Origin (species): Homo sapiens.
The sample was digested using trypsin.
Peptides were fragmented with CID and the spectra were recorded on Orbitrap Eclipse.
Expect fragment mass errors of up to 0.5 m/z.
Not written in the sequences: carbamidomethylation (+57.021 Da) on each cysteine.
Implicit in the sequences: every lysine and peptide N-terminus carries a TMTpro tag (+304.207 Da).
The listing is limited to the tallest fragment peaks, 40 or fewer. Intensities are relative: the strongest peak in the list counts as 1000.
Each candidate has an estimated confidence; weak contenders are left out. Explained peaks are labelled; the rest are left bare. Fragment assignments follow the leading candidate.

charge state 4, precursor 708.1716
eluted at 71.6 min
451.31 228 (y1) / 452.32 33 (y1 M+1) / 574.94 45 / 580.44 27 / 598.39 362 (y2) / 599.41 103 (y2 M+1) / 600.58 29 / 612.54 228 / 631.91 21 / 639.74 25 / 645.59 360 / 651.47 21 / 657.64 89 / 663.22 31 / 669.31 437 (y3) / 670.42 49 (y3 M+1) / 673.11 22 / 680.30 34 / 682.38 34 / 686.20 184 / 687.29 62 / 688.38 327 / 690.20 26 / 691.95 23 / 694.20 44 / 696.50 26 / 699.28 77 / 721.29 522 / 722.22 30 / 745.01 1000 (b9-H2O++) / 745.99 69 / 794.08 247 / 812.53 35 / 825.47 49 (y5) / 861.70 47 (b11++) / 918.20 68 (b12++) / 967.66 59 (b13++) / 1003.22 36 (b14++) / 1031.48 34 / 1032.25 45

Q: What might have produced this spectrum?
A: KVQGGALEDSQLVAGVAFK
Match probability: 99%